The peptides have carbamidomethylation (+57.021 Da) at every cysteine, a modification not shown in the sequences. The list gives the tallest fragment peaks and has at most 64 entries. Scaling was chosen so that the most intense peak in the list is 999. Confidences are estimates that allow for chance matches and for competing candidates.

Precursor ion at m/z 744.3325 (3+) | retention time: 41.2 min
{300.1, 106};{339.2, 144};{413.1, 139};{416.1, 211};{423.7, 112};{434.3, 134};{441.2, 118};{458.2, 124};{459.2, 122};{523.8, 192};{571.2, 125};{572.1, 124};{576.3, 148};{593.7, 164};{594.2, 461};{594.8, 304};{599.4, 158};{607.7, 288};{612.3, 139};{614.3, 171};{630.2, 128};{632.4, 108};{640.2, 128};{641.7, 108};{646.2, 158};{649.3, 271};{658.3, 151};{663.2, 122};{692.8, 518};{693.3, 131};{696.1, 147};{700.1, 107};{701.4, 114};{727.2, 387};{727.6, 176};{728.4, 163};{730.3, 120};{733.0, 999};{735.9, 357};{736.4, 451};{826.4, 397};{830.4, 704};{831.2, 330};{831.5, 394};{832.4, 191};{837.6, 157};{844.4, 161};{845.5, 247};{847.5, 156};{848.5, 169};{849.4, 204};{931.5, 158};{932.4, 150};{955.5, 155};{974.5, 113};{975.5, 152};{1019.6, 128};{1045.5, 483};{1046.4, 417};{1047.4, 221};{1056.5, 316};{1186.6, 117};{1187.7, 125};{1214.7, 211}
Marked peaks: 830.4: y8, 931.5: y9, 1186.6: y12, 594.2: y12++, 458.2: b5, 630.2: b7, 974.5: b11, 1045.5: b12, 607.7: b14++, 701.4: b16++, 612.3: b7-H2O
Ranked matches:
* EAEGATASGEAAPASTPADEAEAK: 90%
Modified residues: none
Formula: C90H143N25O41
Monoisotopic mass: 2229.9873 Da
Mass error: -5.2 ppm
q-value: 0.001
Protein's organism: Prymnesium parvum

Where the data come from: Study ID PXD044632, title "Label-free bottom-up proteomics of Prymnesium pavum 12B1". The sample was obtained from Prymnesium parvum. Conditions of this sample: strain: 12B1; material: lyophilized cell pellet; extract: tryptic peptides (urea/SDS lysate). Cleaved with trypsin. Acquisition: CID on Orbitrap Fusion. MS2 resolution: low (0.5 m/z tolerance).